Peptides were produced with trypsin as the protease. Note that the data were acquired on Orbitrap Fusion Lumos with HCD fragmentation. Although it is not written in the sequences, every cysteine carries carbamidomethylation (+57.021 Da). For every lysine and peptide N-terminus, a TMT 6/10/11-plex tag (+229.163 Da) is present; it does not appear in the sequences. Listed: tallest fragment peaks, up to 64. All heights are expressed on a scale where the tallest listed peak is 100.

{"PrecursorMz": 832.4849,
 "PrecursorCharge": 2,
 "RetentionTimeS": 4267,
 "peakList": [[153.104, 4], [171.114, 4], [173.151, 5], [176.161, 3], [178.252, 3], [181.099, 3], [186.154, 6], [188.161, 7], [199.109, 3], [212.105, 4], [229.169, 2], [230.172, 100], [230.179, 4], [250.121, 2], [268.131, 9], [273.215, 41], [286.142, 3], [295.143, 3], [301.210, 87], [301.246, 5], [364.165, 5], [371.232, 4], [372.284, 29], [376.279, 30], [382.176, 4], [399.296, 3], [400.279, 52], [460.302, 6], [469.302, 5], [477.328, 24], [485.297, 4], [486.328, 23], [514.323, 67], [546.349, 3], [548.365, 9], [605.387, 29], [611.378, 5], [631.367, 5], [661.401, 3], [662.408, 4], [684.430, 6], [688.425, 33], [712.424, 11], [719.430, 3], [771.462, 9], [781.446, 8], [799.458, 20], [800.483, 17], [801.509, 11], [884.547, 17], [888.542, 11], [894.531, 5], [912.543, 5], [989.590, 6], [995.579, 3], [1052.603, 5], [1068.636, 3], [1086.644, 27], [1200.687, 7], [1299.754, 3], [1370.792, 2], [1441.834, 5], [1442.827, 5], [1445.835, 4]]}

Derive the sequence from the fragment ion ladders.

At charge 2+, a precursor m/z of 832.4849 gives a neutral mass of 1662.955 Da.

y series, reading in from the C-terminus, initial value water plus a proton (19.018):
y1 376.279: +357.261 = K(+229.16)
y2 477.328: +101.049 = T
y3 548.365: +71.037 = A
y4 605.387: +57.022 = G
Intact peptide (MH+) less the final y ion: 1058.58 = a stretch of undetermined residues

In the b series, reading runs from the N-terminus and begins at a proton (1.007):
b1 301.210: +300.203 = A with the terminal +229.16
b2 400.279: +99.069 = V
b3 514.323: +114.044 = N
b4 611.378: +97.055 = P
b5 712.424: +101.046 = T
b6 799.458: +87.034 = S
b7 912.543: +113.085 = L/I

Given the precursor mass, the b ion at 912.543 and the y ion at 605.387 break bonds that are 147.04 apart: M(+15.99)

The peptide in the match is AVNPTSIM(ox)GATK, at 1662.938 Da by calculation. These steps cannot tell L from I.

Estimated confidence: confident, 99%
Annotation: 171.11 is internal-PT-CO, 181.10 is internal-PT-H2O, 199.11 is internal-PT, 212.11 is internal-NP, 230.17 is intact tag, 268.13 is internal-PTS-H2O, 273.22 is a1, 286.14 is internal-PTS, 301.21 is b1, 372.28 is a2, 376.28 is y1, 400.28 is b2, 460.30 is y2-NH3, 477.33 is y2, 486.33 is a3, 514.32 is b3, 548.37 is y3, 605.39 is y4, 611.38 is b4, 684.43 is a5, 688.43 is y5-CH4SO, 712.42 is b5, 771.46 is a6, 781.45 is b6-H2O, 799.46 is b6, 800.48 is precursor-CH4SO^2, 801.51 is y6-CH4SO, 884.55 is a7, 888.54 is y7-CH4SO, 894.53 is b7-H2O, 912.54 is b7, 989.59 is y8-CH4SO, 995.58 is b8-CH4SO, 1052.60 is b9-CH4SO, 1086.64 is y9-CH4SO, 1200.69 is y10-CH4SO, 1299.75 is y11-CH4SO